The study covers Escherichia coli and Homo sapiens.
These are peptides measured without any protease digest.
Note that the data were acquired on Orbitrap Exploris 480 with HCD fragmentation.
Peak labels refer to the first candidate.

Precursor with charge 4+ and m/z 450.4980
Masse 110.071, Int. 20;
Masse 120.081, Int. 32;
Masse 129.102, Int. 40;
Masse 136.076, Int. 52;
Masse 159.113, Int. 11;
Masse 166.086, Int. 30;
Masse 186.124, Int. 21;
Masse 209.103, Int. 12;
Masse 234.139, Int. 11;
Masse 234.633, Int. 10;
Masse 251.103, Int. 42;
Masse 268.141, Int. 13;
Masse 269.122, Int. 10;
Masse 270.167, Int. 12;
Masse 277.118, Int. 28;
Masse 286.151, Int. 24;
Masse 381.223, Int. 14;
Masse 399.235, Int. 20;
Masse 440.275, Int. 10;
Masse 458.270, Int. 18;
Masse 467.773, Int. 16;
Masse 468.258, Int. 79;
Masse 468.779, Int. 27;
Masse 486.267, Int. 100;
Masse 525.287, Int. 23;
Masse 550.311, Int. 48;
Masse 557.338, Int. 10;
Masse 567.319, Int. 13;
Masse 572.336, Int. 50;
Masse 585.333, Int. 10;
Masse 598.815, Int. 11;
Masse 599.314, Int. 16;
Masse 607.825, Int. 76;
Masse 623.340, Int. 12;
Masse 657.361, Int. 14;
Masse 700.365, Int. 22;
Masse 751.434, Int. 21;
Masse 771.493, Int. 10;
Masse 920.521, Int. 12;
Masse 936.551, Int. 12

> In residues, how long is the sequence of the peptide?
Residue count: 15.

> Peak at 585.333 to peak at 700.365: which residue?
gap=115.032; residue=aspartate (D); residue mass=115.027

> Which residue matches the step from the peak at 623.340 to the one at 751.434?
That is a gap of 128.094, so it matches lysine (K) (residue mass 128.095).

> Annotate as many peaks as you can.
- 166.086: y1
- 623.340: y5
- 751.434: y6
- 936.551: y8
- 468.779: y8++
- 550.311: y9++
- 607.825: y10++
- 657.361: y11++
- 286.151: b2
- 399.235: b3
- 486.267: b4
- 585.333: b5
- 700.365: b6
- 277.118: y2-H2O
- 598.815: y10-H2O++
- 599.314: y10-NH3++
- 268.141: b2-H2O
- 269.122: b2-NH3
- 381.223: b3-H2O
- 468.258: b4-H2O
- 234.633: b4-H2O++
- 567.319: b5-H2O
- 458.270: a4
- 557.338: a5
- 186.124: internal GK
- 120.081: immonium F
- 136.076: immonium Y

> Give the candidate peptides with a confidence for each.
  ERLSVDYGKKSKLEF, 0.99

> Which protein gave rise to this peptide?
Tubulin alpha-1A chain (TUBA1A, Q71U36, Homo sapiens), residues 155 to 169; it is shared, with other genes numbering 4.

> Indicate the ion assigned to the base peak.
Peak at m/z 486.267, assigned b4: the first 4 residues (ERLS), charge 1+.